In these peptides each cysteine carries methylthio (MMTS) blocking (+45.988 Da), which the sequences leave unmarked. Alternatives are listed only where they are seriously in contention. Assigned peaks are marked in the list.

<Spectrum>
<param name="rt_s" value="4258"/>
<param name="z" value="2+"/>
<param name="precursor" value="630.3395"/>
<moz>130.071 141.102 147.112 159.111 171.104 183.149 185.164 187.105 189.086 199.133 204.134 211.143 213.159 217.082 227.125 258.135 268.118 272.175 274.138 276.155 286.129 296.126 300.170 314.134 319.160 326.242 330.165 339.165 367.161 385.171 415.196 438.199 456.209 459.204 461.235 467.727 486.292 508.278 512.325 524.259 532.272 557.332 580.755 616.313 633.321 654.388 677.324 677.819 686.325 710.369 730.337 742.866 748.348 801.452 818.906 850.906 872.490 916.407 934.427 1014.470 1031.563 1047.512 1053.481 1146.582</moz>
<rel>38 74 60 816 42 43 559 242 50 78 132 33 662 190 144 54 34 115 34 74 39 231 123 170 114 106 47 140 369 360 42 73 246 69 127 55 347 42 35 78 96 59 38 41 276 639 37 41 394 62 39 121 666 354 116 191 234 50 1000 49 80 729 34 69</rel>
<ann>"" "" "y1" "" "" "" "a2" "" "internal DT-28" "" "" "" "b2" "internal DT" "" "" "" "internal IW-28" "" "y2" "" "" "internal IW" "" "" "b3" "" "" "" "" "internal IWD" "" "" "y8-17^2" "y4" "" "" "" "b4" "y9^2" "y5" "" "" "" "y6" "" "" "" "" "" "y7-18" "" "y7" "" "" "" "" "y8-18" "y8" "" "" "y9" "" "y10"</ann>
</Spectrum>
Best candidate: LVIWDTAGQEK (confidence 0.90)
Modified residues: none
Chemical formula: C57H90N14O18
Error: +6.9 ppm
Share of listed intensity explained: 45%
Bond coverage: 9 of 10
Neutral mass: 1258.664 Da

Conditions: The sample under study is from Paramecium triaurelia. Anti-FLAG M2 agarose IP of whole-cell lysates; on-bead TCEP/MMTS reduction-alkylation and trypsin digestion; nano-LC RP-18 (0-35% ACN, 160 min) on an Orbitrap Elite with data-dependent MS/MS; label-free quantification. Recorded for this sample: strain: 51; material: whole cells; time: about 1.5 h before onset of autogamy; extract: anti-FLAG immunoprecipitation. Proteins were subjected to digestion with trypsin. Instrument for these spectra: LTQ Orbitrap Elite.